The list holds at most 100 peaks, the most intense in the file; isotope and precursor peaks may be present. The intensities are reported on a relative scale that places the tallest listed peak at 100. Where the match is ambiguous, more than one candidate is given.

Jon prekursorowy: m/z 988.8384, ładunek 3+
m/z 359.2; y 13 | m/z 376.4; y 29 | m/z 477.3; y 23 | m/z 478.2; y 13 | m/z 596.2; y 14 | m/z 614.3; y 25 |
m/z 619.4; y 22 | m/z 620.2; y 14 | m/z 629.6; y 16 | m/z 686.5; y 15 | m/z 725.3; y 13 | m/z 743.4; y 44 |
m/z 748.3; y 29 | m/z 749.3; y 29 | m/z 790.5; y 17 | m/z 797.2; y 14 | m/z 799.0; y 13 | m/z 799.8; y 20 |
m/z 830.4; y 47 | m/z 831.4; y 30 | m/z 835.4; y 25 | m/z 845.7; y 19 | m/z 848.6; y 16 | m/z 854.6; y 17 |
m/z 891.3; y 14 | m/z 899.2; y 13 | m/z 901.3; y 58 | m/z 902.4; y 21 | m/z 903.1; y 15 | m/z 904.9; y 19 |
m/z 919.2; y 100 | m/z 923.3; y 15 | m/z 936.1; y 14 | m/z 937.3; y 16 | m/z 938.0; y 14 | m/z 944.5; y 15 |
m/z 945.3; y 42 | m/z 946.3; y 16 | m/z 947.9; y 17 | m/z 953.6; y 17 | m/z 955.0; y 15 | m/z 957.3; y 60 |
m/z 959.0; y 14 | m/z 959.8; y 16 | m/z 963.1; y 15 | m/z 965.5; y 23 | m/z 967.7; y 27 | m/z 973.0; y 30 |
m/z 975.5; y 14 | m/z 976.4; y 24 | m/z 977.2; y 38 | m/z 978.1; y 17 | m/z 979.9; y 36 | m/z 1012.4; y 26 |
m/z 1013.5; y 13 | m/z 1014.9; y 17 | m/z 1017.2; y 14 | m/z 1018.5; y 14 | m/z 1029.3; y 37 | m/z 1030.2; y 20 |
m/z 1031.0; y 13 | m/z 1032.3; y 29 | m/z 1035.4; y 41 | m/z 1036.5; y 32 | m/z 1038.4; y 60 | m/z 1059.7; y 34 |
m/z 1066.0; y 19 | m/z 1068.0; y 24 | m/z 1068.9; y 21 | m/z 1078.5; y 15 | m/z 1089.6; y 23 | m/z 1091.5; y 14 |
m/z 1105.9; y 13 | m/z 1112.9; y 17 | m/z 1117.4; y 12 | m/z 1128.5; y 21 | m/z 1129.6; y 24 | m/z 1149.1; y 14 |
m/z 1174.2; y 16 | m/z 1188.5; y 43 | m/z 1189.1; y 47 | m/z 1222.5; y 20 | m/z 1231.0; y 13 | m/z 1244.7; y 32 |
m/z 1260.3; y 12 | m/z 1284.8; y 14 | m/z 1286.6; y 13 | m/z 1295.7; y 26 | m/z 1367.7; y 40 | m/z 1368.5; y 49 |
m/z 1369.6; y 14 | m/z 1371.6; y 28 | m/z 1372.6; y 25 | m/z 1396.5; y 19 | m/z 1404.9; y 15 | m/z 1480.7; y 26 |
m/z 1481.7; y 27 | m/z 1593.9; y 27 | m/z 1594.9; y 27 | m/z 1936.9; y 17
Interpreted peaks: 376.4 (y1 +K[+229.1629]) | 477.3 (y2 +T) | 614.3 (y3 +H) | 743.4 (y4 +E) | 830.4 (y5 +S) | 901.3 (y6 +A) | 1029.3 (y7 +Q) | 1128.5 (y8 +V) | 1371.6 (y10 +NE) | 686.5 (y10 2+) | 799.8 (y12 2+ +LL) | 965.5 (y15 2+ +C[+57.0215]GD) | 1066.0 (y17 2+ +SL) | 359.2 (b1 +[+229.1629]-E) | 619.4 (b3 +LF) | 748.3 (b4 +E) | 835.4 (b5 +S) | 1035.4 (b7 +SL) | 1367.7 (b10 +C[+57.0215]GD) | 1480.7 (b11 +L) | 1593.9 (b12 +L) | 854.6 (b13 2+ +N) | 919.2 (b14 2+ +E) | 1032.3 (b16 2+ +VQ) | 1068.0 (b17 2+ +A) | 1244.7 (b20 2+ +SEH) | 596.2 (y3-H2O) | 725.3 (y4-H2O) | 831.4 (y5 isotope) | 902.4 (y6 isotope) | 1030.2 (y7 isotope) | 1036.5 (b7 isotope) | 1372.6 (y10 isotope) | 1481.7 (b11 isotope) | 1594.9 (b12 isotope)
Peptide matches:
  [+229.1629]-ELFESSLC[+57.0215]GDLLNEVQASEHTK[+229.1629] (confident, 99%)
Chemical formula: C122[13C]8H208N30[15N]2O44S | Calculated mass: 2963.4952 Da | Explained intensity: 43% | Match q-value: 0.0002 | Neutral mass: 2963.493 Da | Residues whose order the peaks leave open: L2-F3, S6-L7, C8-D10

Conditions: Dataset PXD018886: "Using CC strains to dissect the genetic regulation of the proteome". In terms of species, the sample is from Mus musculus. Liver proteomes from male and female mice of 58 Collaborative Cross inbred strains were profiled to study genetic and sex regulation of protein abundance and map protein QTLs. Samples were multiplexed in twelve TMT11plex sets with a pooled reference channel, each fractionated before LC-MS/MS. Cleaved with trypsin. Mass spectrometer Orbitrap Fusion Lumos, fragmentation CID. Fragment masses are of low resolution, good to about 0.5 m/z.